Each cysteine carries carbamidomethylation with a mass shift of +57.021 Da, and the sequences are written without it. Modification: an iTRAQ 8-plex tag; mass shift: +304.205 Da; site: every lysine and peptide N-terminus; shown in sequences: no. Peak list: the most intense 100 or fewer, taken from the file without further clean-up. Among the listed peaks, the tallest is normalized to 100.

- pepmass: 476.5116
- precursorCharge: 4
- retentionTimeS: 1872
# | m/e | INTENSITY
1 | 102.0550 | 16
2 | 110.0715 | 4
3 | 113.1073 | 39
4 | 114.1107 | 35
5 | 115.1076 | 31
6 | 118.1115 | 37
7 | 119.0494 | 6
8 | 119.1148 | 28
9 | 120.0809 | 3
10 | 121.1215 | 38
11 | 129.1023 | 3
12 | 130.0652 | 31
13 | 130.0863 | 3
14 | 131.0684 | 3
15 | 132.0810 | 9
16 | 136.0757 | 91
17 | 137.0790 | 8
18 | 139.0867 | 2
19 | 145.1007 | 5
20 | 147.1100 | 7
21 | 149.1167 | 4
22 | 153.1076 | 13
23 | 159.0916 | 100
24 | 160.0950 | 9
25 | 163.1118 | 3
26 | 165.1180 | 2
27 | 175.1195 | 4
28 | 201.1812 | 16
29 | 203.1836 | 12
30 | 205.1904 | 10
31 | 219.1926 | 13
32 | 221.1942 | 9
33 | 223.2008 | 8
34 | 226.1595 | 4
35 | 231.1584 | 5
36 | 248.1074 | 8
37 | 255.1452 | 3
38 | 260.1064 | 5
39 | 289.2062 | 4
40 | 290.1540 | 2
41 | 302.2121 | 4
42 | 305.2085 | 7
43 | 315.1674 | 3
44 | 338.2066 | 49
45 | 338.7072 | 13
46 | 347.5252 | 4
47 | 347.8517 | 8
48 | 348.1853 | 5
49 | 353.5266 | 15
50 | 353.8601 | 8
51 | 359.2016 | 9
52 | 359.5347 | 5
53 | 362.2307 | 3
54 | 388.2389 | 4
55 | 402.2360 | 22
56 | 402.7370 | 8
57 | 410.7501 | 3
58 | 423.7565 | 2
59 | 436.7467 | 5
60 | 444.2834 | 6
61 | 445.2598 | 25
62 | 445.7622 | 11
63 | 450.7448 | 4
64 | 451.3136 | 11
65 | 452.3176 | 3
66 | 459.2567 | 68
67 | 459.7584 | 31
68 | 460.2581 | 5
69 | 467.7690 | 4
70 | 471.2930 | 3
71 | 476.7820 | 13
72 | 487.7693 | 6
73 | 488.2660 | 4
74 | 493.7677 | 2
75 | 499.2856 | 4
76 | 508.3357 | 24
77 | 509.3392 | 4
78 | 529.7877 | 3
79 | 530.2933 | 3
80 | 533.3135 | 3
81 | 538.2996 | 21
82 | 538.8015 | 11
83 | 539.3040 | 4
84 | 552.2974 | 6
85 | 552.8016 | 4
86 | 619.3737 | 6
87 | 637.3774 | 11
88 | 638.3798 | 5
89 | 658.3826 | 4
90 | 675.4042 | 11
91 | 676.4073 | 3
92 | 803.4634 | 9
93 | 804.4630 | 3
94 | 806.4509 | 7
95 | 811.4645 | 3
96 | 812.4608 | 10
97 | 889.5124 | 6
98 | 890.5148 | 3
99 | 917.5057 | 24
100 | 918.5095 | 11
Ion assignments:
| m/z | ion |
|---|---|
| 451.3136 | y1 |
| 226.1595 | y1++ |
| 508.3357 | y2 |
| 637.3774 | y3 |
| 493.7677 | y5++ |
| 231.1584 | b1++ |
| 675.4042 | b3 |
| 338.2066 | b3++ |
| 803.4634 | b4 |
| 402.2360 | b4++ |
| 917.5057 | b5 |
| 459.2567 | b5++ |
| 552.2974 | b6++ |
| 619.3737 | y3-H2O |
| 658.3826 | b3-NH3 |
| 450.7448 | b5-NH3++ |
| 889.5124 | a5 |
| 102.0550 | imm. E |
| 136.0757 | imm. Y |
| 159.0916 | imm. W |
| 305.2085 | intact tag |
| 113.1073 | reporter ion |
| 114.1107 | reporter ion |
| 115.1076 | reporter ion |
| 118.1115 | reporter ion |
| 119.1148 | reporter ion |
| 121.1215 | reporter ion |
| 137.0790 | imm. Y iso1 |
| 160.0950 | imm. W iso1 |
| 338.7072 | b3++ iso1 |
| 402.7370 | b4++ iso1 |
| 452.3176 | y1 iso1 |
| 459.7584 | b5++ iso1 |
| 460.2581 | b5++ iso2 |
| 509.3392 | y2 iso1 |
| 552.8016 | b6++ iso1 |
| 638.3798 | y3 iso1 |
| 676.4073 | b3 iso1 |
| 804.4630 | b4 iso1 |
| 890.5148 | a5 iso1 |
| 918.5095 | b5 iso1 |
Likeliest peptide: RVDQNWYEGK, high, 99%
Calculated monoisotopic mass: 1902.0209 Da; Error: -1.9 ppm; Share of listed intensity explained: 66%; Cleavages seen: 8 of 9; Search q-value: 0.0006; Observed mass: 1902.017 Da; Order not shown by the fragments: V2-D3

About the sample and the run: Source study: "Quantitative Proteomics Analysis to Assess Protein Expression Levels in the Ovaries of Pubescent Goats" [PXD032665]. Origin (species): Capra hircus. Sample conditions: strain: Anhui white goat; material: ovary; itraq mix: prepubertal and pubertal ovaries. Proteolytic enzyme: trypsin. Measurements were performed with Q Exactive HF as the instrument.